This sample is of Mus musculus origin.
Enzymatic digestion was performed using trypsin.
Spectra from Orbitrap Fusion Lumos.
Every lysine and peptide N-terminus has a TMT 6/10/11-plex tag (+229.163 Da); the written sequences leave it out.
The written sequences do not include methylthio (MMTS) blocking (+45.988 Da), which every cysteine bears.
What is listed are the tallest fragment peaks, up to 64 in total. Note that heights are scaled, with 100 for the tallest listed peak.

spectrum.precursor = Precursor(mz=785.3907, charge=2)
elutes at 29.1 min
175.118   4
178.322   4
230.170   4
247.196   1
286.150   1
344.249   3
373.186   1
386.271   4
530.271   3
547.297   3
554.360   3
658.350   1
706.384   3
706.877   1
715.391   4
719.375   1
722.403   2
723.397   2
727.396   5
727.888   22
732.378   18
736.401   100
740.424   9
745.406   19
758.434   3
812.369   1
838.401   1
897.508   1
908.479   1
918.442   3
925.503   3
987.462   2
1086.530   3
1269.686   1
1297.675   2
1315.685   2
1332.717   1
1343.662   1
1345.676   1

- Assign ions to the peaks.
  175.118  y1
547.297  y4
732.378  y6
918.442  y8
386.271  b1
838.401  b5
286.150  y2-NH3
530.271  y4-NH3
987.462  y9-H3PO4
1086.530  y10-H3PO4
554.360  b3-H3PO4
740.424  b5-H3PO4
925.503  b7-H3PO4
1297.675  b10-H3PO4
736.401  precursor-H3PO4 2+
373.186  int(QPF)
230.170  cleaved tag

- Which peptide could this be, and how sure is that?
  1. RVS(ph)ADGQPFQR, 0.99

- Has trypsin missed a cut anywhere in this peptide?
  1, C-terminal to R1.

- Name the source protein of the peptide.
  E3 ubiquitin-protein ligase MIB2 (Mib2, Q8R516), residues 249 to 259.